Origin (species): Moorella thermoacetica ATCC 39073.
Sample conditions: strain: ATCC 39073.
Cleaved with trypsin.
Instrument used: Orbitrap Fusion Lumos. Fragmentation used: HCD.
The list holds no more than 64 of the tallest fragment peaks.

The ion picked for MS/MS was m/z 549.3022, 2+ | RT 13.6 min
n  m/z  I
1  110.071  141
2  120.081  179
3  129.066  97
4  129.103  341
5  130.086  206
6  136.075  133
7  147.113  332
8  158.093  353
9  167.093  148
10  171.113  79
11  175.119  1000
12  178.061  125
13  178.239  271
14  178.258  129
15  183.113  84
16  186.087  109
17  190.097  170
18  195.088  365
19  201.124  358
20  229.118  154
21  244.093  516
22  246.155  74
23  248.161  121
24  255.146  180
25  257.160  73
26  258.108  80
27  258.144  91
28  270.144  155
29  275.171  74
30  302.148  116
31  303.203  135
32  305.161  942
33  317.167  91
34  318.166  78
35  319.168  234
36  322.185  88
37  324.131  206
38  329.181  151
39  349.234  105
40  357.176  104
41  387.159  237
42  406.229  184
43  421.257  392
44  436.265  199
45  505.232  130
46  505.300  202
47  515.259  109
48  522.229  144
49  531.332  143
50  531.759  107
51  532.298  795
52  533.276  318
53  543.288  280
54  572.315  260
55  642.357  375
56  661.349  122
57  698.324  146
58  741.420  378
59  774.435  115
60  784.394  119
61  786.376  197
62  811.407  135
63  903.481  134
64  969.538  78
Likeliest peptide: GADIVVHSATK (70%) or GADLVVHSATK (25%)
The sequence fits with Ile and with Leu.
Neutral mass: 1096.590 Da
Explained peaks (best match): y1 = 147.113, y2 = 248.161, y4 = 406.229, y5 = 543.288, y6 = 642.357, y7 = 741.420, y9 = 969.538, b2 = 129.066, b3 = 244.093, b4 = 357.176, y1-H2O = 129.103, y1-NH3 = 130.086, a4 = 329.181, immonium H = 110.071